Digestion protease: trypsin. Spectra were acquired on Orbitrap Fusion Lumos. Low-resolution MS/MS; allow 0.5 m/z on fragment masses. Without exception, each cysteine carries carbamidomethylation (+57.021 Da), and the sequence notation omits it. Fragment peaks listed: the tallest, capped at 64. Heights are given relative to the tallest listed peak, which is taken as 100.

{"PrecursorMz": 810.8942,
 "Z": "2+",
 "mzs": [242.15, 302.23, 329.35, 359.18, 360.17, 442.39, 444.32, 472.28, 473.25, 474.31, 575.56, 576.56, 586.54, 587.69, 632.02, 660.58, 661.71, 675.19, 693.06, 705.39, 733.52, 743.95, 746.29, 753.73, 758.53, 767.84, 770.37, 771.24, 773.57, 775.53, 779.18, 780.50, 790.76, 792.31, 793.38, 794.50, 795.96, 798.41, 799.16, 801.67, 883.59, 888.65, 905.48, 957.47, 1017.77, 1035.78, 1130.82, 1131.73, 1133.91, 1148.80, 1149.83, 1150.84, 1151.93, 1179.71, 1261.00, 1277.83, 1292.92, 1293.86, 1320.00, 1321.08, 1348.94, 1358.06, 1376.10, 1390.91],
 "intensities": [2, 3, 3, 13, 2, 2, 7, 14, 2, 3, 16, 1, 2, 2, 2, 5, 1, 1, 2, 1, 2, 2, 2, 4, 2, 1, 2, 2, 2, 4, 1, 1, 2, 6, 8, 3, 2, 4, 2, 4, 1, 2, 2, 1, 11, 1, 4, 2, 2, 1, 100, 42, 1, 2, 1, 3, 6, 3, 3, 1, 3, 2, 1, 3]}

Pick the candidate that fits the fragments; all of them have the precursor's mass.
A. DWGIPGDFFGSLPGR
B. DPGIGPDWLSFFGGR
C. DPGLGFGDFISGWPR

DWGIPGDFFGSLPGR, listed as A.

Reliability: near certain, 99%
Ions assigned: 302.23 = b_2 | 329.35 = y_3 | 359.18 = b_3 | 360.17 = b_3 iso1 | 444.32 = a_4 | 472.28 = b_4 | 473.25 = b_4 iso1 | 575.56 = y_11²⁺ | 632.02 = y_12²⁺ | 660.58 = y_13²⁺ | 733.52 = y_7 | 753.73 = y_14²⁺ | 888.65 = b_8 | 1017.77 = b_9-H2O | 1149.83 = y_11 | 1150.84 = y_11 iso1 | 1179.71 = b_11 | 1292.92 = b_12 | 1293.86 = b_12 iso1 | 1320.00 = y_13 | 1321.08 = y_13 iso1